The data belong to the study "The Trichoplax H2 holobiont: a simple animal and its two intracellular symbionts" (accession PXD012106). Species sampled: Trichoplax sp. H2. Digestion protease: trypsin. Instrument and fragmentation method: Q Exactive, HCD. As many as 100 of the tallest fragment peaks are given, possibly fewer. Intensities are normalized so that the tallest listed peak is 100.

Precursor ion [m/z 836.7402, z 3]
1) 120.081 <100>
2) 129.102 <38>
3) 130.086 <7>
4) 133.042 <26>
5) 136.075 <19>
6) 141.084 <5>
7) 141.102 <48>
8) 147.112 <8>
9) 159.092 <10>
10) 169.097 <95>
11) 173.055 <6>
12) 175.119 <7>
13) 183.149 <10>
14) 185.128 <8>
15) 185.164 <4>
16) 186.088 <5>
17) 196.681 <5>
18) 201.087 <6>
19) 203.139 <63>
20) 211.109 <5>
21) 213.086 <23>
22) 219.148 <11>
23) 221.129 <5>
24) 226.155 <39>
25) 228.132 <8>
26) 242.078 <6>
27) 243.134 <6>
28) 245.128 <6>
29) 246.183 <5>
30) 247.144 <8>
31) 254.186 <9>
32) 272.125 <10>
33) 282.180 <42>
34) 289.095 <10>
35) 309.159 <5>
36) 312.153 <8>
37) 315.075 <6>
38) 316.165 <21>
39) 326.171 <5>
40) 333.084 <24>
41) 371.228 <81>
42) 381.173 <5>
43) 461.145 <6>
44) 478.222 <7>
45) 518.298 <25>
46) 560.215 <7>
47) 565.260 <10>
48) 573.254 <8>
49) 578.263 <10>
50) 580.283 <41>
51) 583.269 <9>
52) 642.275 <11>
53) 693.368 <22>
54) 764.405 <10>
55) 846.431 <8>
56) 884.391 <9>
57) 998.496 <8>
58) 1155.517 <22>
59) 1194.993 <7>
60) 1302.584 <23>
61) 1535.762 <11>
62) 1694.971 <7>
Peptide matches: {"DGC(cam)QVTSPKPISTNWDIAEYVK": 0.90}
Modifications: carbamidomethylation on C3
Molecular formula: C110H170N28O37S
Calculated monoisotopic mass: 2507.2002 Da
Error: -0.6 ppm
Intensity explained: 17%
Cleavages seen: 7 of 21
Observed mass: 2507.199 Da
What each peak is: y1 147.112; y2 246.183; y13 1535.762; b2 173.055; b3 333.084; b4 461.145; b5 560.215; y1-H2O 129.102; y1-NH3 130.086; b3-H2O 315.075; b9-H2O(2+) 478.222; immonium C(cam) 133.042; immonium Y 136.075; immonium W 159.092
Probable second peptide in the scan: EAAPDVSNELEFPALA (2+), giving b2 201.087; y2 203.139; b3 272.125; y4 371.228; y5 518.298; b6 583.269; b11 1155.517; b12 1302.584